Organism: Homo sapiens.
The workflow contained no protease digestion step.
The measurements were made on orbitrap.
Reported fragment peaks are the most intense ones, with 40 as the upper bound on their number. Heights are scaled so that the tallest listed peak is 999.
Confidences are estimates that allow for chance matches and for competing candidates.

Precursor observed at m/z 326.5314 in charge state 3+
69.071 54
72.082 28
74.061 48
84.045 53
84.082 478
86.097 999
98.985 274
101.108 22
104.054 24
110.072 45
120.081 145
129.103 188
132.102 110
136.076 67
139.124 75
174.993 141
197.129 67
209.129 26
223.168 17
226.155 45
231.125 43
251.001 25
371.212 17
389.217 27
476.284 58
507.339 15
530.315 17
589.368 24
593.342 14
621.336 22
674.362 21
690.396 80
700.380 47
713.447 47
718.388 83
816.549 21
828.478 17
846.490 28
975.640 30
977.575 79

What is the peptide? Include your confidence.
KPYIRTSL - 0.99

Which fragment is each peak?
Imm-T at 74.061, Imm-K-NH3 at 84.082, Imm-L/I at 86.097, a1 at 101.108, y1 at 132.102, Imm-Y at 136.076, y5³⁺ at 197.129, b2-NH3 at 209.129, b2 at 226.155, b3-H2O at 371.212, b3 at 389.217, y4 at 476.284, y5 at 589.368, int PYIRTS at 718.388, b7-H2O at 828.478, b7 at 846.490, precursor at 977.575